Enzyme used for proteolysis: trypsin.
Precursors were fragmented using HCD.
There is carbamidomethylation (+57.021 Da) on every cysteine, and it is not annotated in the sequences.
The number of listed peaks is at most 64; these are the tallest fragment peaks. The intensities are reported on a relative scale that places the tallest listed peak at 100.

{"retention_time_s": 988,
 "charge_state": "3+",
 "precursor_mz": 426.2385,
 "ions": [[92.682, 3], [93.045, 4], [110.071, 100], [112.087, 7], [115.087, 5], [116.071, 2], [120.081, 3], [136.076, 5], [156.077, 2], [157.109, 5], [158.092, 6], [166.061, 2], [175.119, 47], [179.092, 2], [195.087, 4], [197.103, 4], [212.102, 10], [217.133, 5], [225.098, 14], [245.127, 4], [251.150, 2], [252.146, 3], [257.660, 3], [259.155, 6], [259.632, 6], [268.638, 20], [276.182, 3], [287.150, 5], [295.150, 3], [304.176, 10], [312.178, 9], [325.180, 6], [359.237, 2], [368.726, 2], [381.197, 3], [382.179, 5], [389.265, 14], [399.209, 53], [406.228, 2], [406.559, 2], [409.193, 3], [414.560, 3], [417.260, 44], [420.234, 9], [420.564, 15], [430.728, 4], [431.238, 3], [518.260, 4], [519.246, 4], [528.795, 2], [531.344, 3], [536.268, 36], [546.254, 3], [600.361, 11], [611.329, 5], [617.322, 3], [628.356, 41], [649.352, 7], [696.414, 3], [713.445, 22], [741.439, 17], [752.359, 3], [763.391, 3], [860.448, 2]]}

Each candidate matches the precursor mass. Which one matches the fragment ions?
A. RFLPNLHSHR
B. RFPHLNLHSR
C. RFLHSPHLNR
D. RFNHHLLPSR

(A)
How many b and y ions match? 15 for A, 3 for B, 5 for C and 2 for D.

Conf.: confident
Annotation: 175.119 -> y1, 312.178 -> y2, 399.209 -> y3, 536.268 -> y4, 268.638 -> y4²⁺, 649.352 -> y5, 325.180 -> y5²⁺, 763.391 -> y6, 860.448 -> y7, 430.728 -> y7²⁺, 304.176 -> b2, 417.260 -> b3, 257.660 -> b4²⁺, 628.356 -> b5, 741.439 -> b6, 157.109 -> y1-H2O, 158.092 -> y1-NH3, 295.150 -> y2-NH3, 381.197 -> y3-H2O, 382.179 -> y3-NH3, 518.260 -> y4-H2O, 519.246 -> y4-NH3, 259.632 -> y4-H2O²⁺, 287.150 -> b2-NH3, 611.329 -> b5-NH3, 431.238 -> b7-NH3²⁺, 276.182 -> a2, 389.265 -> a3, 600.361 -> a5, 713.445 -> a6, 420.234 -> precursor-H2O³⁺, 420.564 -> precursor-NH3³⁺, 197.103 -> internal-HS-CO, 212.102 -> internal-PN, 225.098 -> internal-HS, 251.150 -> internal-LH, 110.071 -> immonium H, 112.087 -> immonium R-NH3, 120.081 -> immonium F